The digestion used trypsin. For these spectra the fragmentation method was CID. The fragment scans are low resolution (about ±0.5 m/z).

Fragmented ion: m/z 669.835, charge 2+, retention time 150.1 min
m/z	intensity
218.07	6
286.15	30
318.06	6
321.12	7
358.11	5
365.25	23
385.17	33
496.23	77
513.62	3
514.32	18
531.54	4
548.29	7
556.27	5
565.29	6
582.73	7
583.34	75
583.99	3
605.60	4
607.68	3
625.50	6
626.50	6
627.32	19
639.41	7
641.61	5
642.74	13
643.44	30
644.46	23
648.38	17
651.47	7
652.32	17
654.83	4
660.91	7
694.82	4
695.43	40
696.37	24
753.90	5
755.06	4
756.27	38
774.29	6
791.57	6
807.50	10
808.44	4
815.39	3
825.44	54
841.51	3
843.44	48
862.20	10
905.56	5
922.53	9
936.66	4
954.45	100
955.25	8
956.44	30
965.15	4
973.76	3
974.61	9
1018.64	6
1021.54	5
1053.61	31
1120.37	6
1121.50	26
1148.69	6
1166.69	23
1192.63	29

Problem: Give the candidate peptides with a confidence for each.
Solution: [+43.0058]-ELVEELSMFAK (highly likely, 90%)

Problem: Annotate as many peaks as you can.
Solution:
m/z 218.07: y2 +AK
m/z 365.25: y3 +F
m/z 583.34: y5 +SM
m/z 696.37: y6 +L
m/z 825.44: y7 +E
m/z 954.45: y8 +E
m/z 1053.61: y9 +V
m/z 1166.69: y10 +L
m/z 583.99: y10^2
m/z 286.15: b2 +[+43.0058]-EL
m/z 385.17: b3 +V
m/z 514.32: b4 +E
m/z 643.44: b5 +E
m/z 756.27: b6 +L
m/z 843.44: b7 +S
m/z 974.61: b8 +M
m/z 1121.50: b9 +F
m/z 1192.63: b10 +A
m/z 565.29: y5-H2O
m/z 807.50: y7-H2O
m/z 1148.69: y10-H2O
m/z 956.44: b8-H2O
m/z 815.39: a7
m/z 496.23: y4 or b4-H2O
m/z 660.91: precursor-H2O^2